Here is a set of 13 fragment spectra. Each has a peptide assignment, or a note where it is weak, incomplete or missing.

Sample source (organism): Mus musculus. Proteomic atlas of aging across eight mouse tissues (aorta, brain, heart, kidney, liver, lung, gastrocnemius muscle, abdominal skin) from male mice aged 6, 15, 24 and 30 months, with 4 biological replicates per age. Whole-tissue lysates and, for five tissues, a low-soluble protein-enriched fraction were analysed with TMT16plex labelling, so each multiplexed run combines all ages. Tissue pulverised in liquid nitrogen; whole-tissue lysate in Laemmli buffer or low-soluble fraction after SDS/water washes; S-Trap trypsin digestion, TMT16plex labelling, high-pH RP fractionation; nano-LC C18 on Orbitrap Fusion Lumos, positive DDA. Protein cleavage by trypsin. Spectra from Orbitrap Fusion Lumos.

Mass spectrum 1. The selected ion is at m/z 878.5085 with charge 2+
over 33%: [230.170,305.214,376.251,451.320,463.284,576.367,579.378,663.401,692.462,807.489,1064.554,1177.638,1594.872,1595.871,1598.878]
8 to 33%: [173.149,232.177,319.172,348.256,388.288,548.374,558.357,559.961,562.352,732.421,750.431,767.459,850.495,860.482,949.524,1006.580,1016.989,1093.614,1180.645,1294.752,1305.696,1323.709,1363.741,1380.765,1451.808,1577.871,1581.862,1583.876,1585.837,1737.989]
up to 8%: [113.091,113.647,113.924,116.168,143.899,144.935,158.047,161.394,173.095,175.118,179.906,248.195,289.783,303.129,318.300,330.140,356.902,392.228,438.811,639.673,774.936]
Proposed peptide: (tmtpro)-ASLSSQADLQK(tmtpro)
Confidence: firm
Other possibilities: none found
Precursor mass error: +0.1 ppm
Ions assigned:
1064.55  b8
451.32  y1
376.25  b1
692.46  y3
463.28  b2
305.21  tag ion
579.38  y2
1177.64  b9
807.49  y4
576.37  b3
663.40  b4
949.52  b7
1305.70  b10
1180.65  y8
1093.61  y7
750.43  b5
348.26  a1
860.48  b6-H2O
562.35  y2-NH3
1380.77  y10
1006.58  y6
548.37  a3
558.36  b3-H2O
1363.74  y10-NH3
732.42  b5-H2O
303.13  int. SSQ

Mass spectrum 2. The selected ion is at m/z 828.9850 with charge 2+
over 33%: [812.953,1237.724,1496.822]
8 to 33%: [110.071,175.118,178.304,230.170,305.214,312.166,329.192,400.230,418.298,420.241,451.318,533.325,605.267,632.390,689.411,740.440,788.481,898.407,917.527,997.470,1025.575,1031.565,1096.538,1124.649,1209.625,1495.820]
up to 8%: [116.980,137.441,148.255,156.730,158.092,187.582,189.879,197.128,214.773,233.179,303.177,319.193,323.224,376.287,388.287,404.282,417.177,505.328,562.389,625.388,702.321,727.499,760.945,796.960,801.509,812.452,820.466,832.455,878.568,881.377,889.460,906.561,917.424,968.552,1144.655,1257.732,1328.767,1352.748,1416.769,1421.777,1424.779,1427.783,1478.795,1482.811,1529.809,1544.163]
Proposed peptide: (tmtpro)-DLVGVENLIAPGR
Confidence: firm
Other possibilities: none found
Precursor mass error: +1.4 ppm
Ions assigned:
1237.72  y12
420.24  b1
175.12  y1
1025.58  y10
740.44  y7
1031.57  b7
329.19  y3
312.17  y3-NH3
632.39  b3
400.23  y4
533.33  b2
788.48  b5
305.21  tag ion
1124.65  y11
689.41  b4
917.53  b6
1144.66  b8
820.47  p-NH3(2+)
505.33  a2
968.55  y9
1328.77  b10
1257.73  b9
158.09  y1-NH3

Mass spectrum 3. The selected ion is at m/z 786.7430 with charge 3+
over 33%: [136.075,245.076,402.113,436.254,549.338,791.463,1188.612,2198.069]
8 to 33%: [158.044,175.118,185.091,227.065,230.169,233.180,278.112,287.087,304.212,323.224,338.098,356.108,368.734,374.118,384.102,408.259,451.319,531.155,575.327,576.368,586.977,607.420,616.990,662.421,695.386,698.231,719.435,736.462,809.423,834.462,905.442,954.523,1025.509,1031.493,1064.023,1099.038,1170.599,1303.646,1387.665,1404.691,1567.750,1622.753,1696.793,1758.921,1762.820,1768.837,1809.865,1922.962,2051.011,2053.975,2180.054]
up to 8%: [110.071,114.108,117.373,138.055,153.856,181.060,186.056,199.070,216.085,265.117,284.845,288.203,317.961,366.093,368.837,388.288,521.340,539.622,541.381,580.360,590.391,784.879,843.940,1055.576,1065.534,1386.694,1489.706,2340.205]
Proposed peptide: (tmtpro)-MLLEYTDSSYDEK(tmtpro)R
Confidence: firm
Other possibilities: none found
Precursor mass error: +0.1 ppm
Ions assigned:
1188.61  y7
245.08  int. DE
436.25  b1
791.46  b4
549.34  b2
136.08  imm(Y)
736.46  y3
662.42  b3
175.12  y1
1404.69  y9
1696.79  y11
1922.96  y13
1170.60  b7
304.21  y2(2+)
368.73  y3(2+)
1567.75  y10
954.52  b5
408.26  a1
1303.65  y8
1809.87  y12
607.42  y2
227.07  int. DE-H2O
905.44  y12(2+)
834.46  y4-NH3
719.44  y3-NH3
1387.67  y9-NH3
1622.75  b11
590.39  y2-NH3
1489.71  b10-H2O
1055.58  b6
265.12  int. YT
521.34  a2

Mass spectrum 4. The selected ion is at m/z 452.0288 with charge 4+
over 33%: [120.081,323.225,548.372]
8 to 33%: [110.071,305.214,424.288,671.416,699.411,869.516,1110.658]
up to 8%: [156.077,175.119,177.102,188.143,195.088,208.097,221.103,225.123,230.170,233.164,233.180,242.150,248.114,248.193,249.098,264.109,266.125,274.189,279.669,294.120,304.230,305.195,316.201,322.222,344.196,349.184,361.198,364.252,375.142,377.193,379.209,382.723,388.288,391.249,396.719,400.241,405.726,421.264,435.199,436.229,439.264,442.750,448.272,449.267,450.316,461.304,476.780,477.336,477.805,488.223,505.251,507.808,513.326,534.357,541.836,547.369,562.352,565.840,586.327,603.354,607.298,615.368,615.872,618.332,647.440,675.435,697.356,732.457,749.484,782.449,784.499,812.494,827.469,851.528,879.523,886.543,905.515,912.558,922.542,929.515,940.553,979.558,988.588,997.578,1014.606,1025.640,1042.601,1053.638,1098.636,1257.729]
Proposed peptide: (tmtpro)-LQHGSILGFPK(tmtpro)
Confidence: good
Other possibilities: none found
Precursor mass error: +0.3 ppm
Ions assigned:
548.37  y2
120.08  imm(F)
110.07  imm(H)
305.21  tag ion
1110.66  b8
912.56  a6
827.47  b5
405.73  b5-NH3(2+)
940.55  b6
1053.64  b7
1257.73  b9
1025.64  a7
922.54  b6-H2O

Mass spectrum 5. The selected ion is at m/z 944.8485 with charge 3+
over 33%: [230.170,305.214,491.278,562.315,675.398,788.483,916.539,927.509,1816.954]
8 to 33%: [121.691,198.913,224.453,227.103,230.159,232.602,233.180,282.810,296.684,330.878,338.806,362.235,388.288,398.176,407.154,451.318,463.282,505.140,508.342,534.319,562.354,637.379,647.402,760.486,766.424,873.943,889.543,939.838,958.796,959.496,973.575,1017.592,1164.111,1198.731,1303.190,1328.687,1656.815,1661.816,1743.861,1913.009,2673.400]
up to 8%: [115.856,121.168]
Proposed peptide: [+304.2071]-GEALLQTPEC[+45.9877]EIK[+304.2071]EEGK[+304.2071]
Confidence: good
Other possibilities: none found
Ions assigned:
675.40  b4
562.32  b3
788.48  b5
491.28  b2
916.54  b6
305.21  tag ion
766.42  y4
508.34  y2
1017.59  b7
647.40  y6-H2O(2+)
637.38  y3
451.32  y1
760.49  a5
534.32  a3
1198.73  y5
362.24  b1
463.28  a2
505.14  int. PEC[+45.9877]E
227.10  int. PE
562.35  int. K[+304.2071]E

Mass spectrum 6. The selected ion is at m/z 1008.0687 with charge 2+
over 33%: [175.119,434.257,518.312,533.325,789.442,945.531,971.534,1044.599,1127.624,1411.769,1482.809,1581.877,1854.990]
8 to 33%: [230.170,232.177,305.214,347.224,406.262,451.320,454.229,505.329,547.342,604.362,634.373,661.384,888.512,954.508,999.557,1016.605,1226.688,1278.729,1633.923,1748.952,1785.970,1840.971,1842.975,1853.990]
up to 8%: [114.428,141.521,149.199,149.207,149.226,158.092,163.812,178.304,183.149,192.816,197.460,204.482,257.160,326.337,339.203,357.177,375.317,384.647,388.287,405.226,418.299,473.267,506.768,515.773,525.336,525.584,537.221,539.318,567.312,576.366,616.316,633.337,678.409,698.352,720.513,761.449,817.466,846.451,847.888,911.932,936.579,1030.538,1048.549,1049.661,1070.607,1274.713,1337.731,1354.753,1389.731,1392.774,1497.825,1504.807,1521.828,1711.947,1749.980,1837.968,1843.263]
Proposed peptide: (tmtpro)-EVAGQVGVPLQDLMVR
Confidence: firm
Other possibilities: none found
Precursor mass error: +1.1 ppm
Ions assigned:
434.26  b1
518.31  y4
971.53  y8
1127.62  y10
1482.81  y14
1044.60  b8
789.44  b5
1411.77  y13
1581.88  y15
945.53  b7
533.33  b2
175.12  y1
604.36  b3
1226.69  y11
305.21  tag ion
406.26  a1
454.23  int. PLQD
888.51  b6
661.38  b4
999.56  p-NH3(2+)
1016.61  a8
505.33  a2
954.51  y8-NH3
567.31  int. PLQDL
761.45  a5
633.34  y5
1070.61  y9
698.35  int. PLQDLM
357.18  int. LQD
257.16  y2-NH3
158.09  y1-NH3
616.32  y5-NH3
1337.73  y12-NH3
1354.75  y12
339.20  int. PLQ
405.23  y3
1497.83  b12
576.37  a3

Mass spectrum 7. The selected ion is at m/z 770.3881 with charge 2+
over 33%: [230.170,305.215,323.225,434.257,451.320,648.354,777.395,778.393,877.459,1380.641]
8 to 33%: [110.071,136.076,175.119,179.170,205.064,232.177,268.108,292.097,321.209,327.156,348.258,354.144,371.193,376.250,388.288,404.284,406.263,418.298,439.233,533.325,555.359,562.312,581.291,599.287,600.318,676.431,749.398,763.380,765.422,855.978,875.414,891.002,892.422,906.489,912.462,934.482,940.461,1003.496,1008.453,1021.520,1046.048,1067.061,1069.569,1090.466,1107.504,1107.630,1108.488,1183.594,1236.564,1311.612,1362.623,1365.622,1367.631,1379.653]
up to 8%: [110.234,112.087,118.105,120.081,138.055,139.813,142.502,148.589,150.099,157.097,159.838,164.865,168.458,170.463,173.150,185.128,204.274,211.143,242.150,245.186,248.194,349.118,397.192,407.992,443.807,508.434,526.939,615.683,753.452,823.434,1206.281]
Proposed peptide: [+304.2071]-EVDEYC[+45.9877]K[+304.2071]
Confidence: good
Other possibilities: none found
Ions assigned:
434.26  b1
451.32  y1
305.22  tag ion
648.35  b3
777.40  b4
533.33  b2
600.32  y2
892.42  y4
940.46  b5
406.26  a1
136.08  imm(Y)
763.38  y3
749.40  a4
912.46  a5

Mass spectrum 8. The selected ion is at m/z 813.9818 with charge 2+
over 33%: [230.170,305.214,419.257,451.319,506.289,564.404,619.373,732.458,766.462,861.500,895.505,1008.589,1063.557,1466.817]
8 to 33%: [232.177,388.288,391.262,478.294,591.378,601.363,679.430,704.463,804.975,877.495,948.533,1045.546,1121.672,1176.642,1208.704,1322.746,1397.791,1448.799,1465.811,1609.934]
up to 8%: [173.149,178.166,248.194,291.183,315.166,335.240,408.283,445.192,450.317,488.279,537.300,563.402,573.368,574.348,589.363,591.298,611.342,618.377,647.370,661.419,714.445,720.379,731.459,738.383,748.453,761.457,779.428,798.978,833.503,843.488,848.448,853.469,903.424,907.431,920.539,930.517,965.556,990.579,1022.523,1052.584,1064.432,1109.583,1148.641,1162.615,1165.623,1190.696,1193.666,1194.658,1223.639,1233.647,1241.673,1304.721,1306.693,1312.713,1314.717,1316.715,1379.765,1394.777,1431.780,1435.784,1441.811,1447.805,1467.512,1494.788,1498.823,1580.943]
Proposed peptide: (tmtpro)-NSLIESDLK(tmtpro)
Confidence: firm
Other possibilities: none found
Precursor mass error: +0.3 ppm
Ions assigned:
1063.56  b7
619.37  b3
564.40  y2
732.46  b4
451.32  y1
861.50  b5
506.29  b2
895.51  y5
419.26  b1
766.46  y4
1008.59  y6
305.21  tag ion
591.38  a3
1176.64  b8
679.43  y3
1208.70  y8
948.53  b6
704.46  a4
478.29  a2
391.26  a1
1121.67  y7
601.36  b3-H2O
877.50  y5-H2O
804.98  p-H2O(2+)
1045.55  b7-H2O
833.50  a5
488.28  b2-H2O
1148.64  a8
920.54  a6
748.45  y4-H2O
930.52  b6-H2O
445.19  int. IESD
714.45  b4-H2O
1190.70  y8-H2O
843.49  b5-H2O
990.58  y6-H2O
661.42  y3-H2O

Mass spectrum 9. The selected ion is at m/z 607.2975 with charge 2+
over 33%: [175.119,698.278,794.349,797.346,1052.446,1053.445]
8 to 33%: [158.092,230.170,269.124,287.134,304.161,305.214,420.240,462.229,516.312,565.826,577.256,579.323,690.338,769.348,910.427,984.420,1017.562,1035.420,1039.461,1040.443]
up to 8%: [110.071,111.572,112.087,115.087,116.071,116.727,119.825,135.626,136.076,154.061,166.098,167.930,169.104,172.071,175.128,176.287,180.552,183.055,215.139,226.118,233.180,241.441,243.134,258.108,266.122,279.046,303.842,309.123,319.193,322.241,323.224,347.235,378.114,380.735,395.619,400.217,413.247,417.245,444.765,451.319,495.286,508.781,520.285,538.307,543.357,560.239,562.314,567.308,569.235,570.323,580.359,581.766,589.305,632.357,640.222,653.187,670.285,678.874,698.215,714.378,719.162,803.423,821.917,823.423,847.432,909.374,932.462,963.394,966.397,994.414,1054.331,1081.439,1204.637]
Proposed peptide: [+304.2071]-DC[+45.9877]EVIER
Confidence: good
Other possibilities: none found
Ions assigned:
175.12  y1
794.35  y6
797.35  b4
698.28  b3
516.31  y4
420.24  b1
910.43  b5
287.13  y2-NH3
305.21  tag ion
158.09  y1-NH3
769.35  a4
304.16  y2
417.25  y3
670.29  a3
378.11  int. C[+45.9877]EV
279.05  int. C[+45.9877]E
569.24  b2
400.22  y3-NH3
112.09  imm(R-NH3)
243.13  int. IE
215.14  int. IE-CO

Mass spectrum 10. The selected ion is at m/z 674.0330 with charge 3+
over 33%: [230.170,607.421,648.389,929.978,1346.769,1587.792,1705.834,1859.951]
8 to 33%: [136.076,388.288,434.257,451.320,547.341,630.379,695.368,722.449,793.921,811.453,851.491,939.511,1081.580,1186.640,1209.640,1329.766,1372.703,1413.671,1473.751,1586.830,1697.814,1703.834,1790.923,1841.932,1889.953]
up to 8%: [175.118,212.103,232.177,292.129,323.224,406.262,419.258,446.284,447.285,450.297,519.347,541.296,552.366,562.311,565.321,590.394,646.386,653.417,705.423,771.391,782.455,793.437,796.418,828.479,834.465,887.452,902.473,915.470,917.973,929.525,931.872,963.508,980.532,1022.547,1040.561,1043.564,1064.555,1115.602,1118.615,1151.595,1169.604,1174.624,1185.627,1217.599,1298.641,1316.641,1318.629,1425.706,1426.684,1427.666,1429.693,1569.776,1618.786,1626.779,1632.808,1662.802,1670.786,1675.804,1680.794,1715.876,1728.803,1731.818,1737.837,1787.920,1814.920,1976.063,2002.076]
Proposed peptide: (tmtpro)-ELTYQTEEDRK(tmtpro)
Confidence: firm
Other possibilities: none found
Precursor mass error: +0.1 ppm
Ions assigned:
607.42  y2
648.39  b3
434.26  b1
451.32  y1
1372.70  y8
1473.75  y9
793.92  y10(2+)
547.34  b2
722.45  y3
1413.67  b9
136.08  imm(Y)
811.45  b4
939.51  b5
851.49  y4
1081.58  y6
1209.64  y7
630.38  b3-H2O
1586.83  y10
1169.60  b7
406.26  a1
590.39  y2-NH3
834.47  y4-NH3
705.42  y3-NH3
1298.64  b8
963.51  y5-NH3
1569.78  b10
1064.56  y6-NH3
1040.56  b6
980.53  y5
793.44  b4-H2O
1022.55  b6-H2O
292.13  int. YQ
519.35  a2
1151.60  b7-H2O
541.30  y6(2+)

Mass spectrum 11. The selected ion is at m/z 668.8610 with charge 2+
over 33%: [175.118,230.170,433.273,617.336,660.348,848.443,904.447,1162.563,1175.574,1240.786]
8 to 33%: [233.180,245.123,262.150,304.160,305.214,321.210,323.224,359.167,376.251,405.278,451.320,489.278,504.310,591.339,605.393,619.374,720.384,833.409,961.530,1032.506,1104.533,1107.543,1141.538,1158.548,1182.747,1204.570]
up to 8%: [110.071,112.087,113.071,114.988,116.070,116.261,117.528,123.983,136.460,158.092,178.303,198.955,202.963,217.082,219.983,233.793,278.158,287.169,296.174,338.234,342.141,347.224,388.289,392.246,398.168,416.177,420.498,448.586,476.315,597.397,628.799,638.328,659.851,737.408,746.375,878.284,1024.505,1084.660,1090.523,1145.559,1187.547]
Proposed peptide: (tmtpro)-QASEQLNSR
Confidence: firm
Other possibilities: none found
Precursor mass error: +0.5 ppm
Ions assigned:
660.35  p-NH3(2+)
617.34  y5
175.12  y1
848.44  b5
904.45  y8
433.27  b1
720.38  b4
305.21  tag ion
504.31  b2
489.28  y4
359.17  y3-NH3
833.41  y7
591.34  b3
245.12  y2-NH3
961.53  b6
262.15  y2
405.28  a1
659.85  p-H2O(2+)
416.18  int. ASEQ
112.09  imm(R-NH3)
746.38  y6
158.09  y1-NH3
476.32  a2

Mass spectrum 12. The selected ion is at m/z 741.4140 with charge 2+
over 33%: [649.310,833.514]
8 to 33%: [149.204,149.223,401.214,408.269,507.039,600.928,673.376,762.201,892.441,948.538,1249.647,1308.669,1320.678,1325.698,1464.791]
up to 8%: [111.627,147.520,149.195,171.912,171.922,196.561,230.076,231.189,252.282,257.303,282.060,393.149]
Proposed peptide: (tmtpro)-NDDPERK(tmtpro)
Confidence: fair
Other possibilities: none found
Ions assigned:
833.51  y4
649.31  b3
948.54  y5

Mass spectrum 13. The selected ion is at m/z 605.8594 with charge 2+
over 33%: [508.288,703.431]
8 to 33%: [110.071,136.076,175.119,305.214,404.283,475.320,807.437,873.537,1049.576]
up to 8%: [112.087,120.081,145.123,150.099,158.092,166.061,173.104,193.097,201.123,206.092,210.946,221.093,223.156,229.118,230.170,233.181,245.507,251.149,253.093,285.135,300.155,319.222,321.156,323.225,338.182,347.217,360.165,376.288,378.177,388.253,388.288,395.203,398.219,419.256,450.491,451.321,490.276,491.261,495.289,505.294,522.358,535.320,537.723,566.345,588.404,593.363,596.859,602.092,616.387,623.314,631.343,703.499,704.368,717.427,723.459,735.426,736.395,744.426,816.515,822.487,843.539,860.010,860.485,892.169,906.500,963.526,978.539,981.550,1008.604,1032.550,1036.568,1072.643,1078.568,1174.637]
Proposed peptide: (tmtpro)-VAIDLGYR
Confidence: firm
Other possibilities: none found
Precursor mass error: +0.0 ppm
Ions assigned:
508.29  y4
703.43  b4
175.12  y1
404.28  b1
475.32  b2
873.54  b6
136.08  imm(Y)
807.44  y7
305.21  tag ion
588.40  b3
378.18  y3-NH3
321.16  y2-NH3
158.09  y1-NH3
816.52  b5
376.29  a1
491.26  y4-NH3
623.31  y5
395.20  y3
193.10  int. GY-CO
300.16  int. AID
338.18  y2
490.28  y4-H2O
736.40  y6
596.86  p-H2O(2+)
201.12  int. ID-CO
221.09  int. GY
112.09  imm(R-NH3)
229.12  int. ID